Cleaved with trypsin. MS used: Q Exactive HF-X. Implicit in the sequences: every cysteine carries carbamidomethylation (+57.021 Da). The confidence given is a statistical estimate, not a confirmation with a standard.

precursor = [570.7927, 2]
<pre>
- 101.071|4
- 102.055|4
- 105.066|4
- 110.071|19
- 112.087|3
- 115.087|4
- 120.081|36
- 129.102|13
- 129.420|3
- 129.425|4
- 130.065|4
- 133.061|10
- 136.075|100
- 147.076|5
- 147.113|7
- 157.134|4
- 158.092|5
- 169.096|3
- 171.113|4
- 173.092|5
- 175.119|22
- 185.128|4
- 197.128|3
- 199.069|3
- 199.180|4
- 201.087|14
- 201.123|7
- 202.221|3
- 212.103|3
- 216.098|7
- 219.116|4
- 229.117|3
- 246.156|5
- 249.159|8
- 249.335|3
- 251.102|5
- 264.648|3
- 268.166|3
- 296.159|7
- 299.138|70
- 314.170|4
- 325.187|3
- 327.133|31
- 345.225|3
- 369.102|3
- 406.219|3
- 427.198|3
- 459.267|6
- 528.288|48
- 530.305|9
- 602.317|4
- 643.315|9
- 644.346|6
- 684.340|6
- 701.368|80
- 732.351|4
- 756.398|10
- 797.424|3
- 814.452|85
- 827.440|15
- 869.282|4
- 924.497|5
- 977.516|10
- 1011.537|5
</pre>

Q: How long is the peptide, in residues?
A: The peptide is 10 residues long.

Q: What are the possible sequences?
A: {"YYIGNANVAR": "high, 99%"}

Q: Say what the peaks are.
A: 175.119 [y1], 246.156 [y2], 345.225 [y3], 459.267 [y4], 530.305 [y5], 644.346 [y6], 701.368 [y7], 814.452 [y8], 977.516 [y9], 327.133 [b2], 158.092 [y1-NH3], 684.340 [y7-NH3], 797.424 [y8-NH3], 299.138 [a2], 171.113 [IG internal], 112.087 [imm. R-NH3], 136.075 [imm. Y]

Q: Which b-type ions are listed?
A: b2.